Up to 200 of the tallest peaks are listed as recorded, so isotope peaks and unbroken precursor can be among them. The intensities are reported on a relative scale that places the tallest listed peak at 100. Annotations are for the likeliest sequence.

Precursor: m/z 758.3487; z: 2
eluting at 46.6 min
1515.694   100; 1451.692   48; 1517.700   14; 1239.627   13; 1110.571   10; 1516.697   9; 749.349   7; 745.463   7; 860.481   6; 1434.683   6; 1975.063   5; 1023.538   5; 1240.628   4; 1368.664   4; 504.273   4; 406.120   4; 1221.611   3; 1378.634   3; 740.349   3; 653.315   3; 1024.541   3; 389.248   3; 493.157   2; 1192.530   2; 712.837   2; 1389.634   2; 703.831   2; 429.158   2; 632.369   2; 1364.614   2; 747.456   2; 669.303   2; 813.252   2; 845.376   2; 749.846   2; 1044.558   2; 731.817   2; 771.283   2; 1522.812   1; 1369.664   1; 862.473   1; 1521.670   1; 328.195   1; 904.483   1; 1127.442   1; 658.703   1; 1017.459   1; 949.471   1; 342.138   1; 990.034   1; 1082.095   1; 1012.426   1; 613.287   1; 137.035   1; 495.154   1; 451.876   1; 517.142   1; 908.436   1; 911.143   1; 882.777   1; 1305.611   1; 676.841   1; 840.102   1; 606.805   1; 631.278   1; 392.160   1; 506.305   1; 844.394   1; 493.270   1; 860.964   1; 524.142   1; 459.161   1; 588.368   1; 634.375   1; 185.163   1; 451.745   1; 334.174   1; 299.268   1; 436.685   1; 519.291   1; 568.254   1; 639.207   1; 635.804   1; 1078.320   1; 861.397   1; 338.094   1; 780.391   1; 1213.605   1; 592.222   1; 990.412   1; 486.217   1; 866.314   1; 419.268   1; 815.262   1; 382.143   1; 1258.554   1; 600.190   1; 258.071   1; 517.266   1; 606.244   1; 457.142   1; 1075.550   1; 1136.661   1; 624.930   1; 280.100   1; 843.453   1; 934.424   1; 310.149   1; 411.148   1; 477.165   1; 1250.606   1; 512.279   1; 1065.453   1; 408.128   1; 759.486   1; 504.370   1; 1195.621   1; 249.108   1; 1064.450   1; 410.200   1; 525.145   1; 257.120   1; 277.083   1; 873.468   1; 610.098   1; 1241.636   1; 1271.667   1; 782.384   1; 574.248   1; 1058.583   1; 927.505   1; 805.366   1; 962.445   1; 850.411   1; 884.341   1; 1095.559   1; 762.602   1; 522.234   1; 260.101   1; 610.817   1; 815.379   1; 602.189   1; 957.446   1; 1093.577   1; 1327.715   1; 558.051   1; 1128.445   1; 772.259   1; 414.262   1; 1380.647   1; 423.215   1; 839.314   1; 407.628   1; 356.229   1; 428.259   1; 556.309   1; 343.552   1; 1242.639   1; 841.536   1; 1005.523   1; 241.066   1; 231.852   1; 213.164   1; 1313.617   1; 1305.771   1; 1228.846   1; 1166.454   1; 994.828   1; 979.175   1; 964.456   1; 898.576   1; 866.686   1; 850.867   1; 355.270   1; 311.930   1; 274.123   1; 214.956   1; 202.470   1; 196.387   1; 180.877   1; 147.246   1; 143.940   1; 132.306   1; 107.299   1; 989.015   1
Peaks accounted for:
389.248  y3 +TLR
504.273  y4 +D
632.369  y5 +K
745.463  y6 +L
860.481  y7 +D
1023.538  y8 +Y
512.279  y8(2+)
1110.571  y9 +S
1239.627  y10 +E
1368.664  y11 +E
277.083  b2 +M[+15.9949]E
406.120  b3 +E
493.157  b4 +S
884.341  b7 +YDL
1012.426  b8 +K
1127.442  b9 +D
843.453  y7-17
1005.523  y8-18
1221.611  y10-18
429.158  b4-64
592.222  b5-64
866.314  b7-18
606.244  b10-17(2+)
749.349  precursor-18(2+)
1515.694  precursor
749.846  precursor-18(2+) iso1
1024.541  y8 iso1
1128.445  b9 iso1
1240.628  y10 iso1
1241.636  y10 iso2
1242.639  y10 iso3
1369.664  y11 iso1
1516.697  precursor iso1
1517.700  precursor iso2
Peptide call: M[+15.9949]EESYDLKDTLR
Assignment confidence: 99%
PTMs: oxidation on M1
Error: -6.2 ppm
Cleavages seen: 9 of 11
Order taken from the database: T10-R12

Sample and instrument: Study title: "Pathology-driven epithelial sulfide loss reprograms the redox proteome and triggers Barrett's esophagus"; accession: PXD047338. Species sampled: Homo sapiens. Digested with trypsin. The instrument in this experiment was timsTOF Pro 2.